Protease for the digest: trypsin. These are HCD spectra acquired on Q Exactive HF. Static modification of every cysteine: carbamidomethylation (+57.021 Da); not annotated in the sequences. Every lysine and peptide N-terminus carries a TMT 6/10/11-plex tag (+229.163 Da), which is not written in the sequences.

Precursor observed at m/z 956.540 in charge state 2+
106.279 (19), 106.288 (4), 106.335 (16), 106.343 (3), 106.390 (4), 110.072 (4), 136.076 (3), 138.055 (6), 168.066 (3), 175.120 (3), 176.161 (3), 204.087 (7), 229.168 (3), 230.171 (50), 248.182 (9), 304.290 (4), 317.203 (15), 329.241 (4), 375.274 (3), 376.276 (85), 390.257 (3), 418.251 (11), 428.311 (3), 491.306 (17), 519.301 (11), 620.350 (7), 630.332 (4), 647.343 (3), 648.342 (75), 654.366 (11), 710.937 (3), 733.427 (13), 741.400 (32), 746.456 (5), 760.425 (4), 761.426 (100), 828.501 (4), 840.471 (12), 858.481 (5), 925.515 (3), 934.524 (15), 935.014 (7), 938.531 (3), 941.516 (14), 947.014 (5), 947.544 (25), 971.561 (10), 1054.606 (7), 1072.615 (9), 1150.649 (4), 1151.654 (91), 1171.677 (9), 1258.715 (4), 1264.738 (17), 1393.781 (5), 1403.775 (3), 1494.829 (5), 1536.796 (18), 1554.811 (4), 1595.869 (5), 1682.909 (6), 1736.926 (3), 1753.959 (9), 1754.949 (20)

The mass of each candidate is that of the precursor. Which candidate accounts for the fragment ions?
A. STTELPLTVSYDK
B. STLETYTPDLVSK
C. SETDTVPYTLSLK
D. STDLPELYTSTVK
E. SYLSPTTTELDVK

Select A (STTELPLTVSYDK).

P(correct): 99%
Ions assigned: 376.276 is y(1) +K | 491.306 is y(2) +D | 654.366 is y(3) +Y | 741.400 is y(4) +S | 840.471 is y(5) +V | 941.516 is y(6) +T | 1054.606 is y(7) +L | 1151.654 is y(8) +P | 1264.738 is y(9) +L | 1393.781 is y(10) +E | 1494.829 is y(11) +T | 1595.869 is y(12) +T | 317.203 is b(1) +S | 418.251 is b(2) +T | 519.301 is b(3) +T | 648.342 is b(4) +E | 761.426 is b(5) +L | 858.481 is b(6) +P | 971.561 is b(7) +L | 1072.615 is b(8) +T | 1171.677 is b(9) +V | 1258.715 is b(10) +S | 1536.796 is b(12) +YD | 630.332 is b(4)-H2O | 1403.775 is b(11)-H2O | 390.257 is a(2) | 620.350 is a(4) | 733.427 is a(5) | 947.544 is parent-H2O^2 | 136.076 is immonium Y | 230.171 is whole tag